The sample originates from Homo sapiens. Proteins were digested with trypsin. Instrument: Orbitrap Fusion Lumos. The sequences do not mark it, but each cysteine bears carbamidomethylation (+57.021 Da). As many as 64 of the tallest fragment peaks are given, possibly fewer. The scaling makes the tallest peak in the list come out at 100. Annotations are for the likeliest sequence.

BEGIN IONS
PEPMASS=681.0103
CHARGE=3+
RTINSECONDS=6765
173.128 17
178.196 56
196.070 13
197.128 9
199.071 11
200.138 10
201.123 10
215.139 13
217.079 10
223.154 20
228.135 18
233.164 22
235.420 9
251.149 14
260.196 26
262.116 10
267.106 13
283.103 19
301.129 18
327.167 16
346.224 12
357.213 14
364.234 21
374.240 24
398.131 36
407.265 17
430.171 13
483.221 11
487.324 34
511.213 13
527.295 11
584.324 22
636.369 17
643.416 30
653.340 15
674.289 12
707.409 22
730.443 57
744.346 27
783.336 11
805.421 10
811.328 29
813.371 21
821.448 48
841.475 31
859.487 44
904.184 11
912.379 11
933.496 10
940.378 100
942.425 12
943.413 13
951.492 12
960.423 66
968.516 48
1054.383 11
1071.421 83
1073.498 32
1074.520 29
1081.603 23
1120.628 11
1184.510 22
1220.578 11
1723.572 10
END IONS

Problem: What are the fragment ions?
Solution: [(260.196, "y2 +IK"), (407.265, "y3 +F"), (636.369, "y5 +TQ"), (707.409, "y6 +A"), (821.448, "y7 +N"), (968.516, "y8 +F"), (1081.603, "y9 +L"), (251.149, "b2 +HI"), (364.234, "b3 +L"), (527.295, "b4 +Y"), (584.324, "b5 +G"), (744.346, "b6 +C"), (960.423, "b8 +SE"), (1073.498, "b9 +L"), (1220.578, "b10 +F"), (951.492, "y8-17"), (346.224, "b3-18"), (813.371, "b7-18"), (223.154, "a2")]

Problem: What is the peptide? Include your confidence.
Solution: HILYGCSELFNATQFIK
Conf.: 99%

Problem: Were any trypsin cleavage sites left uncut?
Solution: No site was missed.

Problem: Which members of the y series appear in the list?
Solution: y2, y3, y5, y6, y7, y8 and y9.